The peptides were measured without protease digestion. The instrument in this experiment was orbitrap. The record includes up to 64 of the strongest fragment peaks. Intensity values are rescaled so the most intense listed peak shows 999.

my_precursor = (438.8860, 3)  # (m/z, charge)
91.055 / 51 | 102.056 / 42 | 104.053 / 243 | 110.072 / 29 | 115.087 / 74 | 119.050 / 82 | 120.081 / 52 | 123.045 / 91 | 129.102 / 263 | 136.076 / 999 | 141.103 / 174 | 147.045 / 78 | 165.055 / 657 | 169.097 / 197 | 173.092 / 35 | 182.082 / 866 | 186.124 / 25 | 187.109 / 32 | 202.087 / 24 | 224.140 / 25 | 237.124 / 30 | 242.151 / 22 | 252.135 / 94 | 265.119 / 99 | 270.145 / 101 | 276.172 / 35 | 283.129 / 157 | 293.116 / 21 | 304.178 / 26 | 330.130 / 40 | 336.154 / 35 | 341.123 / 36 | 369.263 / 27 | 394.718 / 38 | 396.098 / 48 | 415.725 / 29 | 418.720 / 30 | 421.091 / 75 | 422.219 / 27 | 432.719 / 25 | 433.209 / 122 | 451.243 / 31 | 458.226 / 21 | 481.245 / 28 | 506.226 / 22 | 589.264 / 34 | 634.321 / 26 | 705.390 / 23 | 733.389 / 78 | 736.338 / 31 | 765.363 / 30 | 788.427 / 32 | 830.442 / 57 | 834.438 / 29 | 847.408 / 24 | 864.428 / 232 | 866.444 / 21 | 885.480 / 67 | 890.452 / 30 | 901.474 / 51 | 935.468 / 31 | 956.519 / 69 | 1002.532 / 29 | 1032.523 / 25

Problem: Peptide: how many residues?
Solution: Peptide length = 11 residues.

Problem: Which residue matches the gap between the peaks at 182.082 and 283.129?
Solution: The two peaks differ by 101.047; this matches threonine (T), residue mass 101.048.

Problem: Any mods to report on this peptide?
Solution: No, none.

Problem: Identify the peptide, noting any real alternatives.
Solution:
  KFKDDVMPATY (99%)

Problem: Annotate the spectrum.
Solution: 182.082 y_1, 283.129 y_2, 276.172 b_2, 634.321 b_5, 733.389 b_6, 864.428 b_7, 432.719 b_7²⁺, 481.245 b_8²⁺, 1032.523 b_9, 265.119 y_2-H2O, 336.154 y_3-H2O, 847.408 b_7-NH3, 705.390 a_6, 433.209 prec-NH3³⁺, 141.103 internal-PA-CO, 169.097 internal-PA, 173.092 internal-AT, 252.135 internal-PAT-H2O, 270.145 internal-PAT, 330.130 internal-DDV, 458.226 internal-KDDV, 506.226 internal-FKDD, 104.053 imm(M), 120.081 imm(F), 136.076 imm(Y)

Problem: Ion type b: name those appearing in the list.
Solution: b2, b5, b6, b7, b8 and b9.

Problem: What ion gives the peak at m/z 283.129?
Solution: For m/z 283.129, the assignment is y_2: the last 2 residues (TY), charge 1+.